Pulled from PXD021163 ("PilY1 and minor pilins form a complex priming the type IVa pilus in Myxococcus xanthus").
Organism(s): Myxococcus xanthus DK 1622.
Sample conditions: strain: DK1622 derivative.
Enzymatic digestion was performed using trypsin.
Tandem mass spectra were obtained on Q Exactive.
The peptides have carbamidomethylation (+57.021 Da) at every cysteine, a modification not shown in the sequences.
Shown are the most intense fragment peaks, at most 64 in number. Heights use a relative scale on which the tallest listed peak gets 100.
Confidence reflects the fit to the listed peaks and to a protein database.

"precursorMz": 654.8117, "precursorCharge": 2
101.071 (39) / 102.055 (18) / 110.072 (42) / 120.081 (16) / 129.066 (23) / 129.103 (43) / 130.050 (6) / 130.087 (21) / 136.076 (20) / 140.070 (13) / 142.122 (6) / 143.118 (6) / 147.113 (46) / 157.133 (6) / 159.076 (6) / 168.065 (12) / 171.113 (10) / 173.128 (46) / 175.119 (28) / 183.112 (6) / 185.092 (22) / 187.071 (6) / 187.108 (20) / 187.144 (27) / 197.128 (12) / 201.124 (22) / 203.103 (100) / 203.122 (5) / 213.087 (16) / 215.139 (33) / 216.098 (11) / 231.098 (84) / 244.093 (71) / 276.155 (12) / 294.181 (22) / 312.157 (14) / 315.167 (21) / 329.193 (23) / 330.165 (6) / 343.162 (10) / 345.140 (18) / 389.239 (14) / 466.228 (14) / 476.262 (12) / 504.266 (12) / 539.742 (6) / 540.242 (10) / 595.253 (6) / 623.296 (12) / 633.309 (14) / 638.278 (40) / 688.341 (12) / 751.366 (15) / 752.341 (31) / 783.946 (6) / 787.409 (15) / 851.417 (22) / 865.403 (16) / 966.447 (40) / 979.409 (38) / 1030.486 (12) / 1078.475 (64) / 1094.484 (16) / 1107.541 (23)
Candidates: {"ITDQVEM[Oxidation]FPGR": "90%"}
Precursor error: -7.0 ppm | Matched intensity: 24% | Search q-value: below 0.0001 | Source protein: Carboxyl transferase domain protein (MXAN_3759, Q1D5Y2) | Location: 129-139 | Protein's organism: Myxococcus xanthus | Precursor neutral mass: 1307.609 Da
Fragment matches:
* 101.071 = imm(Q)
* 102.055 = imm(E)
* 120.081 = imm(F)
* 175.119 = y1
* 187.144 = a2
* 197.128 = b2-H2O
* 215.139 = b2
* 312.157 = y5(2+)
* 329.193 = y3
* 330.165 = b3
* 476.262 = y4
* 623.296 = y5
* 688.341 = y6-CH4SO
* 752.341 = y6
* 787.409 = y7-CH4SO
* 851.417 = y7
* 1094.484 = y9